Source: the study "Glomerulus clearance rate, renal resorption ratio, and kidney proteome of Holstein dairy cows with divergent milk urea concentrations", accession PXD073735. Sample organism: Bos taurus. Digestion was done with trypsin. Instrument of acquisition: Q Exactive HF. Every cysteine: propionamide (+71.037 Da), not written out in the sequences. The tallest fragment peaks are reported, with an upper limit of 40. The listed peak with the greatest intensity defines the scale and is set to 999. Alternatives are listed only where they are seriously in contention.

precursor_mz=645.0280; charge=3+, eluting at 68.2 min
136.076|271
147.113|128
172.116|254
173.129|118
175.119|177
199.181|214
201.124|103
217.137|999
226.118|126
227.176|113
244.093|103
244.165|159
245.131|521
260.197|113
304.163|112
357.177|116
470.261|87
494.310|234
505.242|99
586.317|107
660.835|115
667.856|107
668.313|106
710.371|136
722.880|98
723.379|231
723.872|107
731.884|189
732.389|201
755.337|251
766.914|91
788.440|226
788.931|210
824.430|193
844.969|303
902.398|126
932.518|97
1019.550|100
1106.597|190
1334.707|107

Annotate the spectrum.
immonium Y (136.076); y1 (147.113); int LS-CO (173.129); int LL-CO (199.181); int LS (201.124); a2 (217.137); int LL (227.176); int QD (244.093); b2 (245.131); y2 (260.197); int LQD (357.177); int LLQD (470.261); y4 (494.310); y11++ (667.856); y12-H2O++ (722.880); y12-NH3++ (723.379); y12++ (731.884); y12++ iso1 (732.389); y14++ (844.969); y9 (1106.597); y11 (1334.707)

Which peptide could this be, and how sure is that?
MLLLQDLSSYKFPHLK
Confidence: firm, 99%